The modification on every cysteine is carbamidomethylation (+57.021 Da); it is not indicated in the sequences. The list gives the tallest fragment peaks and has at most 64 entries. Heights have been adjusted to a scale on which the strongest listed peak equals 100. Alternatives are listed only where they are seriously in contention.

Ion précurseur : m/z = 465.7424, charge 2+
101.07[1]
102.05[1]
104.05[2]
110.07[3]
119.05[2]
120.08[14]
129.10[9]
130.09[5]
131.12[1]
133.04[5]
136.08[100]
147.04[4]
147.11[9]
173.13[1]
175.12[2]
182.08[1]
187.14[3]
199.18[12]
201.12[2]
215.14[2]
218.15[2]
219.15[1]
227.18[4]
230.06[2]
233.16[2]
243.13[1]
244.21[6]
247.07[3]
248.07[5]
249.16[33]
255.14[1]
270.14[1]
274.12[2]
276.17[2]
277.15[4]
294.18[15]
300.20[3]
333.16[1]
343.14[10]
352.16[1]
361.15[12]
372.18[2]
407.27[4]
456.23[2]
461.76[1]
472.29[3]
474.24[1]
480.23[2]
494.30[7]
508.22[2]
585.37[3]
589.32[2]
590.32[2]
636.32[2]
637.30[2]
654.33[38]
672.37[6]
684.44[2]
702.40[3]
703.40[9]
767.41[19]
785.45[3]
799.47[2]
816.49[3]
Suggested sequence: YLCSLFK, near certain, 99%
Mods: only the fixed ones
Precursor error: +2.3 ppm
Backbone bonds with an ion: 6 of 6
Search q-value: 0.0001
Order not shown by the fragments: none
Peak labels: 120.08 imm F, 129.10 y1-H2O, 130.09 y1-NH3, 133.04 imm C(cam), 136.08 imm Y, 147.11 y1, 173.13 int. SL-CO, 201.12 int. SL, 230.06 int. CS-H2O, 248.07 int. CS, 249.16 a2, 274.12 int. LC, 276.17 y2-H2O, 277.15 b2, 294.18 y2, 343.14 int. LCS-H2O, 361.15 int. LCS, 407.27 y3, 474.24 int. LCSL, 494.30 y4, 508.22 int. CSLF, 636.32 y5-H2O, 637.30 b5, 654.33 y5, 767.41 y6

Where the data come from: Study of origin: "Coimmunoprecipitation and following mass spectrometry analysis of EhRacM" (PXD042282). The material is from Entamoeba histolytica HM-1:IMSS. Proteins were digested with trypsin. Acquired on Orbitrap Fusion Lumos.